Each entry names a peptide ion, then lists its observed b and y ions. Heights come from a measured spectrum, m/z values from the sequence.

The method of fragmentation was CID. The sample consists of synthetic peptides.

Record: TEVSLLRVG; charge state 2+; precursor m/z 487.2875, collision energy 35
799.4672 (3601) <b_7>
743.4774 (10000) <y_7>
644.4090 (7798) <y_6>
643.3661 (1300) <b_6>
557.3770 (1700) <y_5>
530.2820 (1600) <b_5>
449.7715 (4800) <b_8++>
444.2929 (5298) <y_4>
436.7636 (400) <y_8++>
417.1980 (900) <b_4>
400.2372 (3601) <b_7++>
372.2423 (1100) <y_7++>
331.2088 (3501) <y_3>
330.1660 (3201) <b_3>
279.1921 (200) <y_5++>
231.0975 (7500) <b_2>
175.1077 (1300) <y_2>

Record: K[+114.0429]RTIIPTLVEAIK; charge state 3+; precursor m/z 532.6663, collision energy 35
870.5295 (2200) <y_8>
773.4767 (300) <y_7>
726.4621 (5801) <b_5>
725.4431 (200) <b_12++>
677.4268 (100) <y_12++>
672.4291 (400) <y_6>
668.9010 (200) <b_11++>
633.3824 (100) <b_10++>
613.3780 (1100) <b_4>
568.8611 (200) <b_9++>
559.3450 (600) <y_5>
519.3269 (600) <b_8++>
492.3104 (300) <y_9++>
462.7849 (300) <b_7++>
460.2766 (200) <y_4>
435.7684 (10000) <y_8++>
412.2610 (600) <b_6++>
363.7347 (4399) <b_5++>
307.1927 (500) <b_4++>

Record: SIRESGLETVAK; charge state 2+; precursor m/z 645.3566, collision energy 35
1143.6005 (8301) <b_11>
1089.5898 (400) <y_10>
1072.5634 (10000) <b_10>
973.4949 (5601) <b_9>
933.4888 (1100) <y_9>
872.4472 (7998) <b_8>
804.4462 (1600) <y_8>
743.4046 (2300) <b_7>
717.4141 (700) <y_7>
630.3206 (3401) <b_6>
601.8406 (2200) <y_11++>
573.2991 (2300) <b_5>
572.3038 (700) <b_11++>
547.3086 (1500) <y_5>
545.2986 (3701) <y_10++>
536.7853 (1400) <b_10++>
487.2511 (2700) <b_9++>
486.2671 (1100) <b_4>
467.2480 (200) <y_9++>
436.7273 (300) <b_8++>
418.2660 (3401) <y_4>
372.2060 (600) <b_7++>
359.2107 (300) <y_7++>
357.2245 (1801) <b_3>
317.2183 (1000) <y_3>
315.6639 (200) <b_6++>
218.1499 (2800) <y_2>
201.1234 (800) <b_2>

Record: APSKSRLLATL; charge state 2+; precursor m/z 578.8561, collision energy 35
1085.6677 (200) <y_10>
1025.6102 (300) <b_10>
988.6149 (3201) <y_9>
924.5625 (3101) <b_9>
901.5829 (1700) <y_8>
853.5254 (3501) <b_8>
773.4880 (5698) <y_7>
740.4413 (1200) <b_7>
686.4559 (1300) <y_6>
627.3573 (800) <b_6>
543.3375 (8799) <y_10++>
530.3548 (400) <y_5>
513.3087 (10000) <b_10++>
494.8111 (2500) <y_9++>
471.2562 (500) <b_5>
462.7849 (4800) <b_9++>
451.2951 (1600) <y_8++>
427.2664 (5898) <b_8++>
417.2708 (200) <y_4>
384.2242 (1000) <b_4>
370.7243 (400) <b_7++>
314.1823 (200) <b_6++>
304.1867 (400) <y_3>
256.1292 (600) <b_3>
233.1496 (1700) <y_2>
169.0972 (300) <b_2>

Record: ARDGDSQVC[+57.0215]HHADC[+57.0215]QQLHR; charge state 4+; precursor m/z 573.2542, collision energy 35
1164.5327 (412) <y_9>
1126.4695 (619) <b_10>
1109.9825 (103) <y_18++>
1031.9320 (103) <y_17++>
1027.4738 (619) <y_8>
989.4105 (1340) <b_9>
956.4366 (721) <y_7>
945.9078 (206) <y_15++>
933.3737 (1959) <b_16++>
888.3943 (309) <y_14++>
869.3444 (3093) <b_15++>
844.8782 (206) <y_13++>
841.4097 (1547) <y_6>
829.3799 (1649) <b_8>
805.3152 (2062) <b_14++>
780.8490 (5771) <y_12++>
740.3241 (619) <y_18+++>
731.3148 (9897) <y_11++>
730.3115 (5054) <b_7>
725.2999 (10000) <b_13++>
705.9659 (2578) <b_18+++>
688.2904 (928) <y_17+++>
681.3791 (1855) <y_5>
667.7864 (1855) <b_12++>
660.2796 (1134) <b_17+++>
651.2994 (4949) <y_10++>
649.9481 (825) <y_16+++>
632.2678 (2062) <b_11++>
630.9409 (721) <y_15+++>
622.5849 (6187) <b_16+++>
602.2529 (1340) <b_6>
592.5986 (8452) <y_14+++>
582.7700 (2474) <y_9++>
579.8987 (1855) <b_15+++>
563.7383 (9897) <b_10++>
553.3205 (5669) <y_4>
537.2125 (4331) <b_14+++>
520.9017 (2062) <y_12+++>
515.2208 (9482) <b_5>
514.2405 (2268) <y_8++>
495.2089 (1031) <b_9++>
487.8789 (1855) <y_11+++>
483.8690 (5566) <b_13+++>
478.7220 (1443) <y_7++>
445.5267 (412) <b_12+++>
434.5354 (1237) <y_10+++>
425.2619 (5981) <y_3>
421.8476 (1959) <b_11+++>
421.2085 (4949) <y_6++>
415.1936 (1031) <b_8++>
400.1939 (412) <b_4>
388.8491 (309) <y_9+++>
376.1613 (206) <b_10+++>
365.6594 (825) <b_7++>
343.1725 (1134) <b_3>
341.1932 (412) <y_5++>
312.1779 (3093) <y_2>
301.6301 (928) <b_6++>
281.1414 (206) <y_6+++>
277.1639 (515) <y_4++>
258.1141 (619) <b_5++>
228.1455 (309) <b_2>
213.1346 (309) <y_3++>
185.1117 (206) <y_4+++>
175.1190 (1340) <y_1>

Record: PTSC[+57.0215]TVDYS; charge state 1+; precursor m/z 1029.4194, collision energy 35
924.3768 (10000) <b_8>
831.3189 (300) <y_7>
761.3134 (7202) <b_7>
744.2869 (300) <y_6>
646.2865 (2500) <b_6>
584.2562 (200) <y_5>
547.2181 (400) <b_5>
446.1704 (400) <b_4>

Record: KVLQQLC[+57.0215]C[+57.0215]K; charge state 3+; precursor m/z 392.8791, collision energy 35
708.3168 (428) <y_5>
597.3719 (2856) <b_5>
580.2582 (3000) <y_4>
524.7675 (571) <y_8++>
515.7623 (571) <b_8++>
475.2333 (1000) <y_7++>
469.3133 (1428) <b_4>
467.1741 (10000) <y_3>
435.7469 (143) <b_7++>
418.6913 (714) <y_6++>
355.7316 (3428) <b_6++>
354.6620 (1143) <y_5++>
341.2547 (3713) <b_3>
307.1435 (286) <y_2>
299.1896 (2715) <b_5++>
290.6327 (1571) <y_4++>
235.1603 (571) <b_4++>
234.0907 (428) <y_3++>
228.1707 (286) <b_2>
147.1128 (286) <y_1>